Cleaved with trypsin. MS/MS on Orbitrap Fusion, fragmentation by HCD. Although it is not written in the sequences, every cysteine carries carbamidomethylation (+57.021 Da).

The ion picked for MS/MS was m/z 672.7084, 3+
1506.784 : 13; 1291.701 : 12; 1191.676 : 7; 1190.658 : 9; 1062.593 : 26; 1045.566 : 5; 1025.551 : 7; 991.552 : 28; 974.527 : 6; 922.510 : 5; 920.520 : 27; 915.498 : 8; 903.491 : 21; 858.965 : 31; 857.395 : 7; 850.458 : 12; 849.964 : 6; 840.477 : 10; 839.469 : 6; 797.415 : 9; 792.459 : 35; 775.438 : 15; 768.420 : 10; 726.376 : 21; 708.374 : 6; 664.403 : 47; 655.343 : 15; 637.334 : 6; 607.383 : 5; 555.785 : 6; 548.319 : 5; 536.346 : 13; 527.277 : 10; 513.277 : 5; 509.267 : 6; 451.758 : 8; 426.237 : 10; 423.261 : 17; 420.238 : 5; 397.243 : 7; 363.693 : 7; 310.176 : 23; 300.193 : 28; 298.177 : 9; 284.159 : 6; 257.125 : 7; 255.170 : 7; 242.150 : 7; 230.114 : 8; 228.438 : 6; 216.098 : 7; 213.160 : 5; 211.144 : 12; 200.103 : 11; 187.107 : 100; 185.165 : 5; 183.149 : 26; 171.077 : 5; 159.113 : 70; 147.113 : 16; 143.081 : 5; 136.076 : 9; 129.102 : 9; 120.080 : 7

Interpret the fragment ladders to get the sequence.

A neutral mass of 2015.103 Da follows from the precursor at m/z 672.7084 with charge 3+.

y-ion ladder, read starting at the C-terminus, from H2O plus a proton (19.018):
y1 147.113: +128.095 = K
y2 310.176: +163.063 = Y
y3 423.261: +113.085 = L/I
y4 536.346: +113.085 = L/I
y5 607.383: +71.037 = A
y6 664.403: +57.020 = G
y7 792.459: +128.056 = Q
y8 920.520: +128.061 = Q
y9 991.552: +71.032 = A
y10 1062.593: +71.041 = A
y11 1190.658: +128.065 = Q
y12 1291.701: +101.043 = T
y14 1506.784: +215.083 = a gap, perhaps N + T, or Q + S
Going from the last y ion to the whole peptide (MH+): 509.33 = a gap (residues unknown)

b series read N-terminus first; origin at a proton (1.007):
b2 187.107: +186.100 = a gap, perhaps S + V
b3 300.193: +113.086 = L/I
b4 397.243: +97.050 = P
b(n) 1025.551: +628.308 = a gap (residues unknown)

Given the precursor mass, the b ion at 397.243 and the y ion at 1506.784 break bonds that are 113.09 apart: L/I

That gives {186.100}LPL{215.083}TQAAQQGALLYK; these steps do not settle the rest. Any L could be I.

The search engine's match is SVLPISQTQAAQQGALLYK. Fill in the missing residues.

186.100 Da is SV, whose residues add up to 186.100.
215.083 Da is SQ, whose residues add up to 215.091.
Its calculated mass is 2015.105 Da, and the precursor gives 2015.103.

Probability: 99%
Explained peaks:
129.102  y1-H2O
136.076  immonium Y
143.081  int(AA)
147.113  y1
159.113  a2
183.149  int(LP-CO)
185.165  int(VL-CO)
187.107  b2
200.103  int(QA)
211.144  int(LP)
213.160  int(VL)
216.098  int(SQ)
230.114  int(QT)
242.150  int(GAL)
257.125  int(QQ)
298.177  int(PIS)
300.193  b3
310.176  y2
397.243  b4
423.261  y3
426.237  int(PISQ)
536.346  y4
607.383  y5
655.343  int(PISQTQ)
664.403  y6
775.438  y7-NH3
792.459  y7
849.964  y16-H2O++
850.458  y16-NH3++
858.965  y16++
903.491  y8-NH3
915.498  y17++
920.520  y8
974.527  y9-NH3
991.552  y9
1025.551  b10
1045.566  y10-NH3
1062.593  y10
1190.658  y11
1291.701  y12
1506.784  y14